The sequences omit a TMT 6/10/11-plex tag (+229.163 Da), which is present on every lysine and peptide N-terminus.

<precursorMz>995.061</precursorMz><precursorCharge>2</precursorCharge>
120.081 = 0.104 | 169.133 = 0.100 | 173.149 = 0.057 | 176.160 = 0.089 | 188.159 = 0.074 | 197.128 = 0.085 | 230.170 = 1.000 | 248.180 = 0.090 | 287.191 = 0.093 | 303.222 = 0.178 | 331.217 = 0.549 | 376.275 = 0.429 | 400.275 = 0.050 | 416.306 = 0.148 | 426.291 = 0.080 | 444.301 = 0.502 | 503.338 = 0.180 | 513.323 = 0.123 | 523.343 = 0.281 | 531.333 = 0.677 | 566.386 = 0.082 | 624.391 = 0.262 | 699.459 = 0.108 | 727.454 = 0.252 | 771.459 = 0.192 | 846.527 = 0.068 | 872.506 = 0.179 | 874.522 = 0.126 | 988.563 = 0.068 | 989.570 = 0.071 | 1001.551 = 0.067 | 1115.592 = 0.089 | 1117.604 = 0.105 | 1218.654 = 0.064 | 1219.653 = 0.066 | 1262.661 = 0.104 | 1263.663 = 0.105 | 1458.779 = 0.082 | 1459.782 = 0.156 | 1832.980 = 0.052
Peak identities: 120.081 [immonium F], 169.133 [internal PV-CO], 197.128 [internal PV], 230.170 [intact tag], 303.222 [a1], 331.217 [b1], 376.275 [y1], 416.306 [a2], 426.291 [b2-H2O], 444.301 [b2], 503.338 [a3], 513.323 [b3-H2O], 523.343 [y2], 531.333 [b3], 624.391 [y3], 699.459 [a5], 727.454 [b5], 771.459 [y4], 846.527 [a6], 872.506 [y5], 874.522 [b6], 988.563 [b7], 989.570 [b7 M+1], 1001.551 [y6], 1115.592 [y7], 1117.604 [b8], 1218.654 [b9], 1219.653 [b9 M+1], 1262.661 [y8], 1263.663 [y8 M+1], 1458.779 [y10]
Shortlist:
#1 TLSPVFNETFTFK: 99%
PTMs: only the fixed ones | Calculated mass: 1988.1025 Da | Cleavages seen: 11 of 12 | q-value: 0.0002 | Protein's organism: Drosophila melanogaster | Order not shown by the fragments: P4-V5

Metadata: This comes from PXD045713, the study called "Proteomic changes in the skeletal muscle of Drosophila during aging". Sample source (organism): Drosophila melanogaster. Sample conditions: run type: fraction series; strain: w1118; material: thorax (skeletal muscle), male; mixed conditions: age 1 week and 8 weeks; fraction: 8. Protease: trypsin. Spectra were recorded on Orbitrap Fusion using HCD fragmentation.